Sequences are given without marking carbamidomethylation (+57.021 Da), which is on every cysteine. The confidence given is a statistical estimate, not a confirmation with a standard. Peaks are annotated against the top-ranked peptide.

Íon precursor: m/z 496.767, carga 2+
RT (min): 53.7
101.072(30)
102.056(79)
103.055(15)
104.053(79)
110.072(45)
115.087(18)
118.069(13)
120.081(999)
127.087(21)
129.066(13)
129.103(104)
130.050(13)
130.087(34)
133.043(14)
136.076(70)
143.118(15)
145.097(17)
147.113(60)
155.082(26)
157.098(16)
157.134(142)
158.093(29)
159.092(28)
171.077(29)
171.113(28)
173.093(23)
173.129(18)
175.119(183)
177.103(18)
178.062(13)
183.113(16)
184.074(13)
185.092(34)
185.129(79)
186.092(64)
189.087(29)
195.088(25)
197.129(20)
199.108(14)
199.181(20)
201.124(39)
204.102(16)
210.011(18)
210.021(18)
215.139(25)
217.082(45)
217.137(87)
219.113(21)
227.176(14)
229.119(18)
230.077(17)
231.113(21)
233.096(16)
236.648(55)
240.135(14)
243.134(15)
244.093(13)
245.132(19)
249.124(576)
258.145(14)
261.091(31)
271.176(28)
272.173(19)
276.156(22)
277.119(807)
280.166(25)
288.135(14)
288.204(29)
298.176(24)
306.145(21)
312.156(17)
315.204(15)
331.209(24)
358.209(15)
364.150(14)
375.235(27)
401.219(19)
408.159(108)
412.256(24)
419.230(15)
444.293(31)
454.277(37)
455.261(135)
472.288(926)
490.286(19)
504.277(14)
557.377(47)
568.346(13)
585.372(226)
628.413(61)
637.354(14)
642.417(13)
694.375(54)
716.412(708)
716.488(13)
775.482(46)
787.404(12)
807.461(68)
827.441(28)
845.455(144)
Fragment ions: 175.119 y1 +R; 288.204 y2 +L; 375.235 y3 +S; 472.288 y4 +P; 236.648 y4++; 585.372 y5 +I; 716.412 y6 +M; 845.455 y7 +E; 277.119 b2 +FE; 408.159 b3 +M; 158.093 y1-NH3; 271.176 y2-NH3; 358.209 y3-NH3; 454.277 y4-H2O; 455.261 y4-NH3; 568.346 y5-NH3; 827.441 y7-H2O; 249.124 a2; 157.098 internal PS-CO; 173.129 internal SL-CO; 183.113 internal SL-H2O; 185.092 internal PS; 201.124 internal SL; 217.137 internal MI-CO; 233.096 internal EM-CO; 245.132 internal MI; 261.091 internal EM; 280.166 internal IPS-H2O; 298.176 internal IPS; 102.056 imm(E); 104.053 imm(M); 120.081 imm(F)
Suggested sequence: FEMIPSLR 0.99
Modifications: none; Molecular formula: C45H73N11O12S; Bonds covered: 7 of 7; From protein: Acidic leucine-rich nuclear phosphoprotein 32 family member B-like (LOC116288169, A0A6P8HDY6); Residues the ladder does not order: none

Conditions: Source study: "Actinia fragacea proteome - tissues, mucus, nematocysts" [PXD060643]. Origin (species): Actinia fragacea. The sample: extract: SDT buffer protein extract, trypsin digest. Digestion was done with trypsin. Recorded with HCD fragmentation (instrument: Q Exactive HF).